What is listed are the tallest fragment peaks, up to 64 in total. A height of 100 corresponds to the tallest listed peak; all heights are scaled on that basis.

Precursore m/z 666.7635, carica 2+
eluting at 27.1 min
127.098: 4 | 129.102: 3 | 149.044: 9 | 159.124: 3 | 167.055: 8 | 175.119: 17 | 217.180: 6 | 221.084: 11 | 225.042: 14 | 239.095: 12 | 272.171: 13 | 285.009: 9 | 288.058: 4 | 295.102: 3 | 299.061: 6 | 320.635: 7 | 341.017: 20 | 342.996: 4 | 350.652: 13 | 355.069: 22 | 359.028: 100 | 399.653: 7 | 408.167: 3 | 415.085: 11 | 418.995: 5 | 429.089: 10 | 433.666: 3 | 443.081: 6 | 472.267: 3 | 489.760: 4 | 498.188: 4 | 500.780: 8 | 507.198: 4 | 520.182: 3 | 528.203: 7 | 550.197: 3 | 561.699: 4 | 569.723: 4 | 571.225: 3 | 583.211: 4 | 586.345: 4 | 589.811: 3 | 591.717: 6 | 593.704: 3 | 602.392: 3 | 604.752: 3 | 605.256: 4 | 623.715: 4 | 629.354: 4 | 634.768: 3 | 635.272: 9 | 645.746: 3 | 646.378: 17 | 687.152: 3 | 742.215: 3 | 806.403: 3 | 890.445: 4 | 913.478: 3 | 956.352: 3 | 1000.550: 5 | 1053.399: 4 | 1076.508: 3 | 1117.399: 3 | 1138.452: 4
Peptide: none found

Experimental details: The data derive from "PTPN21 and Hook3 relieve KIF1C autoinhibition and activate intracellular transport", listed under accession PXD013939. Biological source: Homo sapiens. Experimental condition: material: purified recombinant KIF1C-GFP with PTPN21 FERM domain; treatment: PTPN21 FERM domain; salt: 150 mM NaCl. Proteolytic enzyme: trypsin. Acquisition was done on Orbitrap Fusion.